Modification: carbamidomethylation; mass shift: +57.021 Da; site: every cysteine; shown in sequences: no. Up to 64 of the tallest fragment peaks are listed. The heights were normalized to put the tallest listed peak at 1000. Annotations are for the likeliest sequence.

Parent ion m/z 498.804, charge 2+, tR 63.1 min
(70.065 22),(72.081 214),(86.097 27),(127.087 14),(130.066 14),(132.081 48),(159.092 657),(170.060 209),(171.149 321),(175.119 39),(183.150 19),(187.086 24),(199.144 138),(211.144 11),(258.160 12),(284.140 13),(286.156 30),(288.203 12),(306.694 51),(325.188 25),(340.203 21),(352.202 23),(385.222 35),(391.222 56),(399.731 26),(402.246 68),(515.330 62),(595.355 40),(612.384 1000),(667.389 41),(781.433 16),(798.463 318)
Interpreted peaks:
175.119 → y1
288.203 → y2
402.246 → y3
515.330 → y4
612.384 → y5
306.694 → y5++
798.463 → y6
399.731 → y6++
199.144 → b2
385.222 → b3
595.355 → b5
781.433 → y6-NH3
391.222 → y6-NH3++
171.149 → a2
183.150 → int. PI-CO
211.144 → int. PI
258.160 → int. VW-CO
284.140 → int. WP
286.156 → int. VW
325.188 → int. PIN
70.065 → immonium P
72.081 → immonium V
86.097 → immonium L/I
159.092 → immonium W
Top candidate: VVWPINLR [confident]
Molecular formula: C48H77N13O10
Calculated monoisotopic mass: 995.5916 Da
Share of listed intensity explained: 89%
Cleavages seen: 6 of 7
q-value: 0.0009
Measured neutral mass: 995.593 Da
Specificity: one end was not made by the enzyme
Residues the ladder does not order: none

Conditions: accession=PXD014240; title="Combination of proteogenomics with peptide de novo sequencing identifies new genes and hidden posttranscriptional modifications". Sampled organism(s): Sordaria macrospora. Experimental condition: strain: R19027 (wild type); genotype: wild type; genome: PRJNA391581; material: mycelium; time: 7 days; medium: BMM liquid medium; method: trypsin digestion, pH 8. Digested with trypsin.